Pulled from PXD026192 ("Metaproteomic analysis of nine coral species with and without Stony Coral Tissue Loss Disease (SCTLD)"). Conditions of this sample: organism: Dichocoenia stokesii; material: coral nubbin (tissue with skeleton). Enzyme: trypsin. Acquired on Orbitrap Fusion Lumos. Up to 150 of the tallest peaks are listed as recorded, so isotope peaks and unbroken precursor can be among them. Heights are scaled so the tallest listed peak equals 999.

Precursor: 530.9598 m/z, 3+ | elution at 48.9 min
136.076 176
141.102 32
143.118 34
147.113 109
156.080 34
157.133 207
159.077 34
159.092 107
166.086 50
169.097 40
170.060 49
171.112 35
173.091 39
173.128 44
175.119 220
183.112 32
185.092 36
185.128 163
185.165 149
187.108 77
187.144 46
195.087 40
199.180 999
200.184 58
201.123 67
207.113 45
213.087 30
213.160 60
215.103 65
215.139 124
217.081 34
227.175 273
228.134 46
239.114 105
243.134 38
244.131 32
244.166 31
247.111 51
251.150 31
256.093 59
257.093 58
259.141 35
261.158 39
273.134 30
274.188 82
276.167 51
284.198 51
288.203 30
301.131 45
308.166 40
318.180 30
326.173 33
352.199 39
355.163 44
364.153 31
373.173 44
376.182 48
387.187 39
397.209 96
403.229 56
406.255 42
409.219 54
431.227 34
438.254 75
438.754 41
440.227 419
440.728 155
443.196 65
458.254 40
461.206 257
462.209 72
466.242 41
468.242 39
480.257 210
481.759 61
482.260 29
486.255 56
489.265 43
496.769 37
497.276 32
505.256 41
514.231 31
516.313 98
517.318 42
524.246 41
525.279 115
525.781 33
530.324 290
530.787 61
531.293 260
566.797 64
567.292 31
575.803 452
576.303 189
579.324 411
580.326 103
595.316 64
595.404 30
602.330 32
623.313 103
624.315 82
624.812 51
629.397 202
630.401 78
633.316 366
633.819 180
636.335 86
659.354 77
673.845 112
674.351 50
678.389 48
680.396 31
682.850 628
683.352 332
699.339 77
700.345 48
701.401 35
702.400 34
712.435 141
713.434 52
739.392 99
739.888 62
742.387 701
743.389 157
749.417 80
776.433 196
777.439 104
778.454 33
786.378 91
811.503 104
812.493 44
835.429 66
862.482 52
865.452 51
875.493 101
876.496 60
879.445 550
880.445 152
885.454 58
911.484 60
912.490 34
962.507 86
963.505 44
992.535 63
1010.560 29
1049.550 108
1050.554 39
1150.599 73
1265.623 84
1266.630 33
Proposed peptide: LIVDTGLHYVGFSR[Methyl] - 30%; alternatively something else - 70%
Observed mass: 1589.858 Da
Fragment ions: 136.076 -> immonium Y, 143.118 -> int. GL-CO, 159.077 -> int. TG, 171.112 -> int. GL, 185.165 -> int. IV-CO, 187.108 -> int. VD-CO, 199.180 -> a2, 200.184 -> a2+i, 213.160 -> int. IV, 215.103 -> int. VD, 217.081 -> int. DT, 227.175 -> b2, 251.150 -> int. LH, 259.141 -> y2-NH3, 273.134 -> int. HY-CO, 276.167 -> y2, 301.131 -> int. HY, 373.173 -> int. VDTG, 387.187 -> int. DTGL, 409.219 -> int. TGLH, 440.227 -> y7^2, 440.728 -> y7^2+i, 480.257 -> y4, 496.769 -> y8^2, 525.279 -> y9^2, 525.781 -> y9^2+i, 566.797 -> y10-H2O^2, 575.803 -> y10^2, 576.303 -> y10^2+i, 579.324 -> y5, 580.326 -> y5+i, 633.316 -> y11^2, 633.819 -> y11^2+i, 673.845 -> y12-H2O^2, 674.351 -> y12-H2O^2+i, 682.850 -> y12^2, 683.352 -> y12^2+i, 739.392 -> y13^2, 739.888 -> y13^2+i, 742.387 -> y6, 743.389 -> y6+i, 879.445 -> y7, 880.445 -> y7+i, 992.535 -> y8, 1049.550 -> y9, 1050.554 -> y9+i, 1150.599 -> y10, 1265.623 -> y11, 1266.630 -> y11+i